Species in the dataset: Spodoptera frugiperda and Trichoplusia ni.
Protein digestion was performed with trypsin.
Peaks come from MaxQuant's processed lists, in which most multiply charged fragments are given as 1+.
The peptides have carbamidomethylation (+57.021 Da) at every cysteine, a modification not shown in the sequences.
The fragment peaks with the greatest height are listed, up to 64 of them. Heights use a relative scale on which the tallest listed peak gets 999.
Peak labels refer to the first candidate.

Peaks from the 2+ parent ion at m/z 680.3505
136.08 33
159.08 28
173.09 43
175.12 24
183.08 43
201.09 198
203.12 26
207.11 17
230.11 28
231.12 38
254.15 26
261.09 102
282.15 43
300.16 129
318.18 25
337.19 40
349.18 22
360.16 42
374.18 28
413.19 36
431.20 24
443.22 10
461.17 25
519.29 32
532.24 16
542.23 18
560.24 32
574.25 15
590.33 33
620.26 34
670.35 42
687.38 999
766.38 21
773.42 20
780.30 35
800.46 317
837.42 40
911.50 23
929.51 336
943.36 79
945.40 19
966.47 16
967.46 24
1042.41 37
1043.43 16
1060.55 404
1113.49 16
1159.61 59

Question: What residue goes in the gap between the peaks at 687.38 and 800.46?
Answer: The residue mass of leucine or isoleucine (L/I) is 113.08, which matches the gap of 113.08.

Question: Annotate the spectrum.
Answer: a2 173.09 | y1 175.12 | b2-H2O 183.08 | b2 201.09 | int VM-CO 203.12 | int VM 231.12 | int ME 261.09 | b3-H2O 282.15 | b3 300.16 | y3 349.18 | int VME 360.16 | int MEL 374.18 | b4-H2O 413.19 | b4 431.20 | y5 519.29 | a5 532.24 | b5-H2O 542.23 | b5 560.24 | y6 590.33 | y7-NH3 670.35 | y7 687.38 | y8 800.46 | y9-H2O 911.50 | y9 929.51 | y10 1060.55 | y11 1159.61

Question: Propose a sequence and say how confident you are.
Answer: EAVMELPAGLSSR, very high

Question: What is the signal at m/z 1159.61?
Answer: Identity of m/z 1159.61: y11 - the last 11 residues (VMELPAGLSSR), charge 1+.

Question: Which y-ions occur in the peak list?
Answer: y1, y3, y5, y6, y7, y8, y9, y10 and y11.

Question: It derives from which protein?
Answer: Multidrug resistance-associated protein 4-like (LOC113493562, A0A7E5VGG8, Trichoplusia ni), residues 1248 to 1260.

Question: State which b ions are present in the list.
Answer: b2, b3, b4 and b5.